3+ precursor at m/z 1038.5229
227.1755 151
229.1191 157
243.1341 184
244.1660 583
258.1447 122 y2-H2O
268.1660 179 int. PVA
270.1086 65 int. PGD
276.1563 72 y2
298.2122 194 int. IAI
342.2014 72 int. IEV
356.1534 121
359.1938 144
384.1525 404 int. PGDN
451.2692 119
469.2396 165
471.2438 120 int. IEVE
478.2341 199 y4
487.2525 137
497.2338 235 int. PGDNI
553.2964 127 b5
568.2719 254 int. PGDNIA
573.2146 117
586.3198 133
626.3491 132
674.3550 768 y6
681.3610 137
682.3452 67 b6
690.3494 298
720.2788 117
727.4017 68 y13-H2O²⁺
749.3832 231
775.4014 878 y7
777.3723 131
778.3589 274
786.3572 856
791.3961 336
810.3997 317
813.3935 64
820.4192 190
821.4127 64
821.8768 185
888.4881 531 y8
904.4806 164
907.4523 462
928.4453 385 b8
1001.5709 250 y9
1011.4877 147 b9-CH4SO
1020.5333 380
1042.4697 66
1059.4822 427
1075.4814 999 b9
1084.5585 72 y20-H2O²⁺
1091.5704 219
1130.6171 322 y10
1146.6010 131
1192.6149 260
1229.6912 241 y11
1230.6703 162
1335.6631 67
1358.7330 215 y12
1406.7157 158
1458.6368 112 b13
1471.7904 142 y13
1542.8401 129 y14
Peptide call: LPENVEM[Oxidation]VM[Oxidation]PGDNIAIEVELITPVAMEK
Posterior probability: 98%
Competing matches: none found
PTMs: oxidation on M7 and oxidation on M9 | Calculated mass: 3112.5382 Da | Error: +2.8 ppm | Share of listed intensity explained: 48% | Backbone bonds with an ion: 16 of 27 | Measured neutral mass: 3112.547 Da

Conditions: The sample was obtained from Myxococcus xanthus DK 1622. Sample conditions: strain: DK1622 derivative. The sample was digested using trypsin. Source instrument: Q Exactive.